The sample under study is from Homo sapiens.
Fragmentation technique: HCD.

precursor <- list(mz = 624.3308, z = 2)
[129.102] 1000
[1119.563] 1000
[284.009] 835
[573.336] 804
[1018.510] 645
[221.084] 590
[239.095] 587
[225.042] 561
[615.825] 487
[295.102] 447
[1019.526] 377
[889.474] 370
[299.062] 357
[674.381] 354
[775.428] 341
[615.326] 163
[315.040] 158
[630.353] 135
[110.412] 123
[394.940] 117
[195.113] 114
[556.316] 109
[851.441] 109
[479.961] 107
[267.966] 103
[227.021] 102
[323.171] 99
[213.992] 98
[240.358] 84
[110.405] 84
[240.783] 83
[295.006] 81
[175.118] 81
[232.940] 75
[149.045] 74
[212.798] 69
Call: KTENTTPITSR
Probability correct: 0.99
Modifications: none | Formula: C51H90N16O20 | Mass error: -3.7 ppm | Matched intensity: 40% | Cleavages seen: 7 of 10 | Species: Homo sapiens | Residues whose order the peaks leave open: P7-S10
Marked peaks: 175.118 is y1, 573.336 is y5, 674.381 is y6, 775.428 is y7, 889.474 is y8, 1018.510 is y9, 1119.563 is y10, 556.316 is y5-NH3, 615.326 is precursor-H2O^2, 615.825 is precursor-NH3^2